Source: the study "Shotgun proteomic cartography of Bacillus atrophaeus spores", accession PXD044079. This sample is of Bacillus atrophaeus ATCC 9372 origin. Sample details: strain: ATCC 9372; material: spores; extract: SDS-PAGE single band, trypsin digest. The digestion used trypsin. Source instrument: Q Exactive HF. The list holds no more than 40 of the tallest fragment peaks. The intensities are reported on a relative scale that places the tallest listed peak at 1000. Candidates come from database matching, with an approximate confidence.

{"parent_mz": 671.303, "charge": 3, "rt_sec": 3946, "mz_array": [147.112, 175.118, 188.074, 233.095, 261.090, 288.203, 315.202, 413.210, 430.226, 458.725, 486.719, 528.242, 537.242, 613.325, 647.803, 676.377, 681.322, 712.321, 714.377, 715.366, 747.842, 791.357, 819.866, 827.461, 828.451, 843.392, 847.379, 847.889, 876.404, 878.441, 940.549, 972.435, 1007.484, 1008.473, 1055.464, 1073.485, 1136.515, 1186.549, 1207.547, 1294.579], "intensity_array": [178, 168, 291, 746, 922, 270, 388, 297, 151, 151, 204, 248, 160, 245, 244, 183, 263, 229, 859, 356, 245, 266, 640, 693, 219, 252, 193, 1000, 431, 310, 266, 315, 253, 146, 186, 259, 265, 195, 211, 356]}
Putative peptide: MEIGSAESAEESDKMEIR
Match probability: 99%
Mods: none | Formula: C80H134N22O34S2 | Intensity explained: 43% | Organism: Bacillus atrophaeus | Residues whose order the peaks leave open: M1-E2, S12-D13, K14-E16
Assigned peaks:
* 175.118 = y1
* 233.095 = a2
* 261.090 = b2
* 288.203 = y2
* 647.803 = y11++
* 676.377 = y5
* 712.321 = y12++
* 747.842 = y13++
* 791.357 = y14++
* 819.866 = y15++
* 876.404 = y16++
* 878.441 = y7
* 1007.484 = y8
* 1136.515 = y9
* 1207.547 = y10
* 1294.579 = y11
Another precursor seems to contribute: TDLRGGDQETLLTSIHEK [z=3] - y1 147.112, y5 613.325, y6 714.377, y7 827.461, b8 843.392, y8 940.549, b9 972.435, b10 1073.485